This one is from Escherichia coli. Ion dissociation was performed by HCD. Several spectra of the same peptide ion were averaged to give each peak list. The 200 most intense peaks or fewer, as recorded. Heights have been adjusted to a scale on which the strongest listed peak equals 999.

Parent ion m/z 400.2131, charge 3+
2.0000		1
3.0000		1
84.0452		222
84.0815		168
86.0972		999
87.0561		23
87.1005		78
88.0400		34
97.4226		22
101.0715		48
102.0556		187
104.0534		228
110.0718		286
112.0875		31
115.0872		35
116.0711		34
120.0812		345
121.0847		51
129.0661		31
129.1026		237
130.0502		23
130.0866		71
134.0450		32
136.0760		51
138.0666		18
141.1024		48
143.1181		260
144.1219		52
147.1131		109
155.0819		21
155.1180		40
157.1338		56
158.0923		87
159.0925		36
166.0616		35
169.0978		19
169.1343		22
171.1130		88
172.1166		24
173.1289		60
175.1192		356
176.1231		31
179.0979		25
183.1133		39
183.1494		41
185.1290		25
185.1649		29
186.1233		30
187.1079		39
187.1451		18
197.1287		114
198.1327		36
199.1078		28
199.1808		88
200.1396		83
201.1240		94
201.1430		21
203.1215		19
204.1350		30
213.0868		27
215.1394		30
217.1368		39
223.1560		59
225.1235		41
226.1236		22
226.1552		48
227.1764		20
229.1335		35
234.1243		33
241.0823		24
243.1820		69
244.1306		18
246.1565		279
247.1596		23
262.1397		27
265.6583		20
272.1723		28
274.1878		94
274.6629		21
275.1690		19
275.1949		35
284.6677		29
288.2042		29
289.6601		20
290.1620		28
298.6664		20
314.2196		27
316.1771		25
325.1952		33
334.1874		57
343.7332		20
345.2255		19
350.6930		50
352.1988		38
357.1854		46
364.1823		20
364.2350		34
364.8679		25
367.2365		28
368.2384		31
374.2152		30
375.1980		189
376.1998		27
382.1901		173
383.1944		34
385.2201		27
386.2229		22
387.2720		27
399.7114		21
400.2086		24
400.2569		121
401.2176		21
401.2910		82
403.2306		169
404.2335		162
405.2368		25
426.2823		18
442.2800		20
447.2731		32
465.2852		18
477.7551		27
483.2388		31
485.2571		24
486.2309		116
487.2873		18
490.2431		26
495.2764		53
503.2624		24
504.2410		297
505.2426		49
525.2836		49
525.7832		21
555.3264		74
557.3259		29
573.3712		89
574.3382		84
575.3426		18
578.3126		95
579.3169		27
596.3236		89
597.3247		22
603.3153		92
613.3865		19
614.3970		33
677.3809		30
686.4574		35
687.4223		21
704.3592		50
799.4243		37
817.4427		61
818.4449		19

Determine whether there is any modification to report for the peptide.
Yes, namely deamidation on Q8.

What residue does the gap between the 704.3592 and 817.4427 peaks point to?
The distance between the peaks is 113.0835, which fits the residue mass of leucine or isoleucine (L/I), 113.0841.

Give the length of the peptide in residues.
Residue count: 10.

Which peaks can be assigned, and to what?
84.0452 immonium E-H2O
86.0972 immonium L/I
87.1005 immonium L/I isotope
102.0556 immonium E
104.0534 immonium M
110.0718 immonium H
112.0875 immonium R-NH3
158.0923 y1-NH3+
173.1289 int. TV-CO
175.1192 y1+
176.1231 y1+ isotope
183.1133 int. TV-H2O
187.1451 int. LT-CO
197.1287 int. LT-H2O
198.1327 int. LT-H2O isotope
201.1240 int. TV
215.1394 int. LT
217.1368 a2+
246.1565 y2+
247.1596 y2+ isotope
289.6601 b5-H2O++
298.6664 b5++
334.1874 int. HLT-H2O
352.1988 int. HLT
357.1854 y3-H2O+
364.1823 b3-H2O+
364.2350 int. LHL
375.1980 y3+
376.1998 y3+ isotope
382.1901 b3+
383.1944 b3+ isotope
400.2086 parent+++
465.2852 int. LHLT
477.7551 y8++
486.2309 y4-H2O+
495.2764 b4+
504.2410 y4+
505.2426 y4+ isotope
578.3126 b5-H2O+
579.3169 b5-H2O+ isotope
596.3236 b5+
597.3247 b5+ isotope
603.3153 y5+
677.3809 b6-H2O+
704.3592 y6+
817.4427 y7+
818.4449 y7+ isotope

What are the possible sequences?
MLHLTVEQ[Deamidated]AR - 0.99

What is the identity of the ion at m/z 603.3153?
The ion y5+ accounts for m/z 603.3153: the last 5 residues (VEQAR), charge 1+.